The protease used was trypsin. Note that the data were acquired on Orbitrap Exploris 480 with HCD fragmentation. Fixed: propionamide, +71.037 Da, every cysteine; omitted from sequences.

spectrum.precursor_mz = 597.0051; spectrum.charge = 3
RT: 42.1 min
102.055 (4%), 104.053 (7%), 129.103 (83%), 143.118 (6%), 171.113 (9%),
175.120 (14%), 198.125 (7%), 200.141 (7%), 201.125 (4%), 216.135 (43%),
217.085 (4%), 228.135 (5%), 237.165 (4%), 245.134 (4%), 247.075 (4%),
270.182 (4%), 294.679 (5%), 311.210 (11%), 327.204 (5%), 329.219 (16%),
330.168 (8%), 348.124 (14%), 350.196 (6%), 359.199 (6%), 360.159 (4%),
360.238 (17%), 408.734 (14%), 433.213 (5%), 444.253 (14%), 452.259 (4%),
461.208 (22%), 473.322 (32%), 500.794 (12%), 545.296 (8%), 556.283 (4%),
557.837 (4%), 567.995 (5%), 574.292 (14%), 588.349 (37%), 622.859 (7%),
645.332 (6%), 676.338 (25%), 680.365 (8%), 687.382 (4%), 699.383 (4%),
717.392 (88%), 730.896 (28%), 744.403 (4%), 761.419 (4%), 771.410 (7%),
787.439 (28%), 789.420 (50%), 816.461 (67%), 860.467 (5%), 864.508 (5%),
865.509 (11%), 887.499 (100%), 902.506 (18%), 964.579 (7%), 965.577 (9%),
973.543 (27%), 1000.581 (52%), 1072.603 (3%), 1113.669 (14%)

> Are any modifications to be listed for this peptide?
No, none to report.

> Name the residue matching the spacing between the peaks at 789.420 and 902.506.
The residue matching the gap of 113.086 is leucine or isoleucine (L/I), residue mass 113.084.

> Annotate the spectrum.
Imm-E 102.06
Imm-M 104.05
internal-AV-CO 143.12
internal-AV 171.11
y(1) 175.12
b(2)-H2O 198.13
b(2) 216.14
internal-TD 217.09
y(4)^2 237.17
internal-ML 245.13
internal-DM 247.08
y(5)^2 294.68
b(3)-H2O 311.21
b(3) 329.22
internal-ITD 330.17
internal-TDM 348.12
y(6)-H2O^2 350.20
y(6)^2 359.20
internal-DML 360.16
y(3) 360.24
y(7)^2 408.73
y(8)^2 444.25
internal-ITDM 461.21
y(4) 473.32
y(9)^2 500.79
b(5) 545.30
y(15)^3 568.00
y(5) 588.35
y(11)^2 622.86
b(6) 676.34
y(12)^2 680.37
y(6)-H2O 699.38
y(6) 717.39
y(13)^2 730.90
b(7)-H2O 771.41
y(14)^2 787.44
b(7) 789.42
y(7) 816.46
y(8) 887.50
b(8) 902.51
b(9) 973.54
y(9) 1000.58
b(10) 1072.60
y(10) 1113.67

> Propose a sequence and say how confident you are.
{"SKITDMLLAVEDIGKR": "99%"}